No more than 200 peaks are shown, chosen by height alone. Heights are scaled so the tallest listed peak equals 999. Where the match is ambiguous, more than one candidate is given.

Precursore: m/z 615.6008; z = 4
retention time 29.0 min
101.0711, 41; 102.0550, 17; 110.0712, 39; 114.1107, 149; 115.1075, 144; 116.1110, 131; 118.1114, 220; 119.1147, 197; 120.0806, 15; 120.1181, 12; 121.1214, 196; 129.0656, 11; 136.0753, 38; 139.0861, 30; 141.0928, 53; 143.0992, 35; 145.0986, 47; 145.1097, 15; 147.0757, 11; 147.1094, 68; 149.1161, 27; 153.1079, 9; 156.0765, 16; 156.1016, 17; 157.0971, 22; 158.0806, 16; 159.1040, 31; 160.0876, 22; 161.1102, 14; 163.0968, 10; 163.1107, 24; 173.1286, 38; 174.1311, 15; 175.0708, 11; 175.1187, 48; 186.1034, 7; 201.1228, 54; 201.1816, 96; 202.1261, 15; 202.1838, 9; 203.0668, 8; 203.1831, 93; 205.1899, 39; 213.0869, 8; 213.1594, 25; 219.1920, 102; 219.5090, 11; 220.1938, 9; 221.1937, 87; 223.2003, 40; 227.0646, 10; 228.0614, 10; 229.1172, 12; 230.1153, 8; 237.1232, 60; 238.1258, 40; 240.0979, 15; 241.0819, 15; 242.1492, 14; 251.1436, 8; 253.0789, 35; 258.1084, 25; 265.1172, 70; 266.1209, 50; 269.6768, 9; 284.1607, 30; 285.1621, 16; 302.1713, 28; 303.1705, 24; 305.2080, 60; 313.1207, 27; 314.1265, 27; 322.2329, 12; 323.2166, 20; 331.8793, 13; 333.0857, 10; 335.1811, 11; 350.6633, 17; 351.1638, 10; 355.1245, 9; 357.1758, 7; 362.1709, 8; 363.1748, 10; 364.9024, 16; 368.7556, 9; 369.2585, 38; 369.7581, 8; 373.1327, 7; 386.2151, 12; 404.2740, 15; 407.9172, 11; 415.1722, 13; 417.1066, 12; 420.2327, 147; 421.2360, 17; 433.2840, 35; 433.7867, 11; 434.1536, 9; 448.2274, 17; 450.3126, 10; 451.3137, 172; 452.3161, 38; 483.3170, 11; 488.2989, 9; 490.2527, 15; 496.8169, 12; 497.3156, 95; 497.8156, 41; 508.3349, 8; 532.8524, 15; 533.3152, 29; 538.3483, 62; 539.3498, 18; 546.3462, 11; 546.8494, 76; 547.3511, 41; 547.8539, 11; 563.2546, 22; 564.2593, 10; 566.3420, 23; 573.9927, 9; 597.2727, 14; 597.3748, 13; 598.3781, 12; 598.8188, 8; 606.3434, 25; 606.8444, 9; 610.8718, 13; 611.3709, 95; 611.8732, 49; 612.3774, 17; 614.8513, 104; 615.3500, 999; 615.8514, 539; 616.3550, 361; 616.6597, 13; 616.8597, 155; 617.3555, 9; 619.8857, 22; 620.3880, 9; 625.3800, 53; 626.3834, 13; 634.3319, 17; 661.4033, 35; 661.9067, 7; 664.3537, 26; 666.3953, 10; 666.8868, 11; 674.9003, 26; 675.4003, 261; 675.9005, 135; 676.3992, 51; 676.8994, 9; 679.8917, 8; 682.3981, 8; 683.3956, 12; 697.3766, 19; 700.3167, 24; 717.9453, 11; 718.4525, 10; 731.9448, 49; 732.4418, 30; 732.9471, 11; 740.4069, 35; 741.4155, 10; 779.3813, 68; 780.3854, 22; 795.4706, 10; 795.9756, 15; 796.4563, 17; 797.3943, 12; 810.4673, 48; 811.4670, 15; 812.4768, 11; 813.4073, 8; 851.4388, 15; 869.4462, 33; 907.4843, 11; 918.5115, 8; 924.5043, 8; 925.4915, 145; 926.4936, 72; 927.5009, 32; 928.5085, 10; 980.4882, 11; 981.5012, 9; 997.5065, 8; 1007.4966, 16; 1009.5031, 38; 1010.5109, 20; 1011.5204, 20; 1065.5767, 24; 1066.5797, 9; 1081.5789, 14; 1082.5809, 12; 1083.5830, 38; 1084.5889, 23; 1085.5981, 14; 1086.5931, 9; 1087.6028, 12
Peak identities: y_1 at 451.3137 | y_2 at 538.3483 | y_2++ at 269.6768 | y_3 at 625.3800 | y_4 at 740.4069 | y_5 at 869.4462 | y_6 at 997.5065 | b_1++ at 369.2585 | b_2++ at 433.2840 | b_3++ at 497.3156 | b_4++ at 546.8494 | b_5++ at 611.3709 | b_6++ at 675.4003 | b_7++ at 731.9448 | b_8++ at 795.9756 | y_5-H2O at 851.4388 | y_6-NH3 at 980.4882 | y_6-H2O++ at 490.2527 | b_6-H2O++ at 666.3953 | b_6-NH3++ at 666.8868 | int. QED-H2O at 355.1245 | int. QVE at 357.1758 | int. QED at 373.1327 | imm Q at 101.0711 | imm E at 102.0550 | reporter ion at 114.1107 | reporter ion at 115.1075 | reporter ion at 116.1110 | reporter ion at 118.1114 | reporter ion at 119.1147 | reporter ion at 120.1181 | reporter ion at 121.1214 | b_1++ 13C at 369.7581 | b_2++ 13C at 433.7867 | y_1 13C at 452.3161 | b_3++ 13C at 497.8156 | y_2 13C at 539.3498 | b_4++ 13C at 547.3511 | b_4++ 13C2 at 547.8539 | b_5++ 13C at 611.8732 | b_5++ 13C2 at 612.3774 | y_3 13C at 626.3834 | b_6++ 13C at 675.9005 | b_6++ 13C2 at 676.3992 | b_6++ 13C3 at 676.8994 | b_7++ 13C at 732.4418 | b_7++ 13C2 at 732.9471 | y_4 13C at 741.4155
Assignment: (+304.21)-K(+304.21)QQVEQIQEDSSK(+304.21)
Confidence: 0.99
Modifications: an iTRAQ 8-plex tag on the N-terminus, an iTRAQ 8-plex tag on K1 and an iTRAQ 8-plex tag on K13
Calculated mass: 2458.3795 Da
Bond coverage: 12 of 12
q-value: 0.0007
Protein's organism: Penaeus vannamei
Neutral mass: 2458.374 Da
Peptide ends: one end was not made by the enzyme

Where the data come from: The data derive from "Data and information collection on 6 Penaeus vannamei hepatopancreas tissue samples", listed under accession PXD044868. Sample organism: Penaeus vannamei. Recorded for this sample: material: hepatopancreas; treatment: white spot syndrome virus infection; time: 12 h post infection. Digestion was done with trypsin. Spectra were acquired on Q Exactive HF.